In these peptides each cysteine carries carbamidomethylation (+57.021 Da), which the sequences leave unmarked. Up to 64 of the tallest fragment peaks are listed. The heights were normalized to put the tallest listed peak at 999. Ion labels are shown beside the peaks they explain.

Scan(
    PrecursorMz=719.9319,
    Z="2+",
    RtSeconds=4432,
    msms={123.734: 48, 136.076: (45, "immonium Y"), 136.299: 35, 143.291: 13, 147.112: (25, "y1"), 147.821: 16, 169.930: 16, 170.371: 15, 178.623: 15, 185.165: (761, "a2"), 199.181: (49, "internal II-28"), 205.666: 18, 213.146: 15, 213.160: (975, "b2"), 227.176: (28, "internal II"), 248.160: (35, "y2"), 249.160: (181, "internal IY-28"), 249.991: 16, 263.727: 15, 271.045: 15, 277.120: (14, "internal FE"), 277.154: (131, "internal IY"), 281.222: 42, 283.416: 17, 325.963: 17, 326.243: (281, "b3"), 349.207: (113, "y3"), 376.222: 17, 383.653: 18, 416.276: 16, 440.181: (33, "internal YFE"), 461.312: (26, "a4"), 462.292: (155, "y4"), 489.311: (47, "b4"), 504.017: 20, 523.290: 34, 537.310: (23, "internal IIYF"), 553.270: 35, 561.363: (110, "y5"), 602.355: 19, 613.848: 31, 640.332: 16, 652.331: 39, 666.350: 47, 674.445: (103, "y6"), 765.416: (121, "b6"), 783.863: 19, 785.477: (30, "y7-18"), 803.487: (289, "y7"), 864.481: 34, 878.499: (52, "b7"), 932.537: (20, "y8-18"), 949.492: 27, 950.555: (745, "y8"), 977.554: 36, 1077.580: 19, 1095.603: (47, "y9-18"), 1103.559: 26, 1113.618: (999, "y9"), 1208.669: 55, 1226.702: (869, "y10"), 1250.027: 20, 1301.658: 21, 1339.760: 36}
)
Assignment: VIIYFELVLTTK
ID confidence: near certain
Other possibilities: n/a
Monoisotopic mass: 1437.8483 Da | Precursor mass error: +0.7 ppm | Intensity explained: 88% | Backbone bonds with an ion: 10 of 11 | Source protein: Pre-mRNA-splicing factor ATP-dependent RNA helicase-like protein cdc28 (cdc28, Q10752) | Protein positions: 1005-1016 | Organism: Schizosaccharomyces pombe | Precursor neutral mass: 1437.849 Da

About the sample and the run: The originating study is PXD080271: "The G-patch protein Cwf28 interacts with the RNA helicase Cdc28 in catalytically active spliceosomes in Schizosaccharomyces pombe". The sample is from Schizosaccharomyces pombe. Sample conditions: strain: h- cwf28-TAP::KanMX4; genotype: Cwf28 C-terminally TAP-tagged; material: tandem affinity purification eluate from cells; treatment: bait: Cwf28-TAP; medium: YE + 5S, 32 °C; extract: tandem affinity purification, tryptic digest. Protein cleavage by trypsin. The fragmentation method was HCD, and the measurements were made on LTQ Orbitrap Elite.